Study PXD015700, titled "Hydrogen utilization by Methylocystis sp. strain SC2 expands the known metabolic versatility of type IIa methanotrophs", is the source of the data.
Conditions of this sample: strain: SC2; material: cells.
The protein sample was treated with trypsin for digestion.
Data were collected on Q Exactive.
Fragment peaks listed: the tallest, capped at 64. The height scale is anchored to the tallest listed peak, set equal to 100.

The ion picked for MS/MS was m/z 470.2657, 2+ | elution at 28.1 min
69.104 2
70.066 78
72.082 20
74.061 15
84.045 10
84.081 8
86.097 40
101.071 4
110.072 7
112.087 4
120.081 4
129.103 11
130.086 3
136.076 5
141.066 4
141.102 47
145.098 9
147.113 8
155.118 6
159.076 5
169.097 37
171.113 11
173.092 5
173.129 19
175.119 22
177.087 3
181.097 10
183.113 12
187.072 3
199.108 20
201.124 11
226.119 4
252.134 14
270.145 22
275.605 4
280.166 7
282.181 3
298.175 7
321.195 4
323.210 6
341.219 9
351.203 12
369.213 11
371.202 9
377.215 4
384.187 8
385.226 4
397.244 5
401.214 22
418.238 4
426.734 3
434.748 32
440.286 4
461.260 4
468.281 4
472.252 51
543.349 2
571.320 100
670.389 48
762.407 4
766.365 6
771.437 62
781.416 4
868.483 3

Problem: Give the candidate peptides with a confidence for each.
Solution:
- APTVVAPER | 0.99

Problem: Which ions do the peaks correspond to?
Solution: 175.12 is y1, 401.21 is y3, 472.25 is y4, 571.32 is y5, 670.39 is y6, 771.44 is y7, 868.48 is y8, 434.75 is y8++, 169.10 is b2, 270.15 is b3, 369.21 is b4, 468.28 is b5, 384.19 is y3-NH3, 377.22 is y7-H2O++, 252.13 is b3-H2O, 351.20 is b4-H2O, 141.10 is a2, 341.22 is a4, 440.29 is a5, 461.26 is p-H2O++, 171.11 is internal VA, 173.13 is internal TV-CO, 181.10 is internal PT-H2O, 183.11 is internal TV-H2O, 199.11 is internal PT, 201.12 is internal TV, 280.17 is internal PTV-H2O, 298.18 is internal PTV, 397.24 is internal PTVV, 70.07 is imm. P, 72.08 is imm. V, 74.06 is imm. T, 84.05 is imm. E-H2O, 112.09 is imm. R-NH3